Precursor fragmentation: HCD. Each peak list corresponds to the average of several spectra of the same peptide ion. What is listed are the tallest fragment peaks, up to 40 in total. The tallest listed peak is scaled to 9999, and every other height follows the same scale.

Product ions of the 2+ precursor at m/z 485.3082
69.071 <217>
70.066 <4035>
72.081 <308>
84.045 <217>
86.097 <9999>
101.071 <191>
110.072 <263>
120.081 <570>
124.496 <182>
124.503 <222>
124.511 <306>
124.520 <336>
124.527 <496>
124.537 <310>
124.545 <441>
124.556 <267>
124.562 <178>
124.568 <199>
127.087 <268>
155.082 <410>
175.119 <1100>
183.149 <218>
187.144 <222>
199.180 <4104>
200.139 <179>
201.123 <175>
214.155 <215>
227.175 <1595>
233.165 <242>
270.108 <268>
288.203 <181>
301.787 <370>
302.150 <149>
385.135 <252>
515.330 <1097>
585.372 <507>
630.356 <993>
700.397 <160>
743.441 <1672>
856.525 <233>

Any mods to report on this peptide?
Negative.

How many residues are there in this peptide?
A total of 8 residues.

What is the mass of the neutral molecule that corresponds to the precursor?
968.602 Da, which is the difference m/z − 1.00728 multiplied by 2.

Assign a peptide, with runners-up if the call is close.
ILLDNILR (near certain, 99%)

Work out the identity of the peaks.
86.097,imm. L/I
175.119,y1
199.180,a2
227.175,b2
288.203,y2
515.330,y4
630.356,y5
743.441,y6
856.525,y7

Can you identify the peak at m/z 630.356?
For m/z 630.356, the assignment is y5: the last 5 residues (DNILR), charge 1+.